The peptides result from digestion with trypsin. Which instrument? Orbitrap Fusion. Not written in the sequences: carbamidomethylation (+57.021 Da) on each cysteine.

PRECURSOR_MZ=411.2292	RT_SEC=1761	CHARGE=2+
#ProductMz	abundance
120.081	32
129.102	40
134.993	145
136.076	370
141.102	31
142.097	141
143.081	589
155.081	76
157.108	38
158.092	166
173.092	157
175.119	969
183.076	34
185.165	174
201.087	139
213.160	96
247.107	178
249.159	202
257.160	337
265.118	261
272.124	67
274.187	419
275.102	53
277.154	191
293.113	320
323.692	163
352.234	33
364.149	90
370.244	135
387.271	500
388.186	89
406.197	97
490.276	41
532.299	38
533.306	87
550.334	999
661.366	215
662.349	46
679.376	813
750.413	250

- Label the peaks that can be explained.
  136.076: imm(Y)
143.081: b2
157.108: y1-H2O
158.092: y1-NH3
173.092: internal AE-CO
175.119: y1
183.076: internal AE-H2O
185.165: internal LV-CO
201.087: internal AE
213.160: internal LV
249.159: internal YL-CO
257.160: y2-NH3
265.118: internal EY-CO
272.124: b3
274.187: y2
275.102: internal EY-H2O
277.154: internal YL
293.113: internal EY
364.149: internal AEY
370.244: y3-NH3
387.271: y3
388.186: internal EYL-H2O
406.197: internal EYL
533.306: y4-NH3
550.334: y4
661.366: y5-H2O
662.349: y5-NH3
679.376: y5
750.413: y6

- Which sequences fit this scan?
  {"AAEYLVR": 0.99}

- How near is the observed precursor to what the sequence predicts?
  Using the theoretical m/z of 411.2294, one obtains an error of -0.6 ppm.

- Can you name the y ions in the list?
  y1, y2, y3, y4, y5 and y6.

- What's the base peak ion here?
  Ion y4 is the peak at m/z 550.334: the last 4 residues (YLVR), charge 1+.